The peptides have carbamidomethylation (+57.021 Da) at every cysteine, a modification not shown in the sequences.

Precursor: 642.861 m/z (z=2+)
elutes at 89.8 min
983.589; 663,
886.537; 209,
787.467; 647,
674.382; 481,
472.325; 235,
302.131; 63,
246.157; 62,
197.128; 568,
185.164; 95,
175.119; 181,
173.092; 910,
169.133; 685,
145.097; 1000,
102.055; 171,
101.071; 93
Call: TAEPVISDLLAR (99%)
Calculated mass: 1283.7085 Da
Intensity explained: 97%
Cleavages seen: 8 of 11
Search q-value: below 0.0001
Precursor neutral mass: 1283.707 Da
Order not shown by the fragments: T1-A2, S7-D8
Fragment matches:
983.589; 663 = y9,
886.537; 209 = y8,
787.467; 647 = y7,
674.382; 481 = y6,
472.325; 235 = y4,
302.131; 63 = b3,
246.157; 62 = y2,
197.128; 568 = int. PV,
185.164; 95 = n/a,
175.119; 181 = y1,
173.092; 910 = b2,
169.133; 685 = int. PV-CO,
145.097; 1000 = a2,
102.055; 171 = Imm-E,
101.071; 93 = n/a

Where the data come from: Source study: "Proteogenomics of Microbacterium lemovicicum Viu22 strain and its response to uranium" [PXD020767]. Source organism: Microbacterium sp. LEw-1055. The sample: strain: Viu22. The digesting enzyme was trypsin. Measured on Q Exactive HF.